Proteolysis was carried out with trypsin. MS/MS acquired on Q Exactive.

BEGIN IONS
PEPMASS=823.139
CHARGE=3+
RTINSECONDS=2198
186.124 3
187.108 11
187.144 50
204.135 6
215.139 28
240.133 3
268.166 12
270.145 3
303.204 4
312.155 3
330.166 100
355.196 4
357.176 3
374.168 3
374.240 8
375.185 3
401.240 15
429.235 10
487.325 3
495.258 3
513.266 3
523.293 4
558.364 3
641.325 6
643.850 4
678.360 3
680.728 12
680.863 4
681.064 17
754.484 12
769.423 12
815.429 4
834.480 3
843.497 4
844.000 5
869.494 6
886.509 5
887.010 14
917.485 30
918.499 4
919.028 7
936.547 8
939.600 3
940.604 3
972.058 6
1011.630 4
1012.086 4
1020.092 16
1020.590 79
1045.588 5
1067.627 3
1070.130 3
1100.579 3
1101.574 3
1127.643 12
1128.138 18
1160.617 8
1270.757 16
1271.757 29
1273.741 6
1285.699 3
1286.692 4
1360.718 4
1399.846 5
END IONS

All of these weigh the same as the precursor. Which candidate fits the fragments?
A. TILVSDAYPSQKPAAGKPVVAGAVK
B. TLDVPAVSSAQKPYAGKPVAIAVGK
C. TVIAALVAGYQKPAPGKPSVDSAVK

Select B (TLDVPAVSSAQKPYAGKPVAIAVGK). Count the b and y ions that match: 2 for A, 13 for B and 0 for C.

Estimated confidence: 99%
Ion assignments: 186.124 -> y(2)-H2O, 187.108 -> y(2)-NH3, 187.144 -> a(2), 204.135 -> y(2), 215.139 -> b(2), 268.166 -> int. VPA, 303.204 -> y(3), 312.155 -> b(3)-H2O, 330.166 -> b(3), 355.196 -> int. PAVS, 374.168 -> int. SSAQ, 374.240 -> y(4), 401.240 -> a(4), 429.235 -> b(4), 487.325 -> y(5), 513.266 -> int. PAVSSA, 558.364 -> y(6), 754.484 -> y(8), 834.480 -> y(17)-NH3++, 886.509 -> y(18)++, 939.600 -> y(10), 940.604 -> y(10) 13C, 1020.092 -> y(21)++, 1270.757 -> y(13)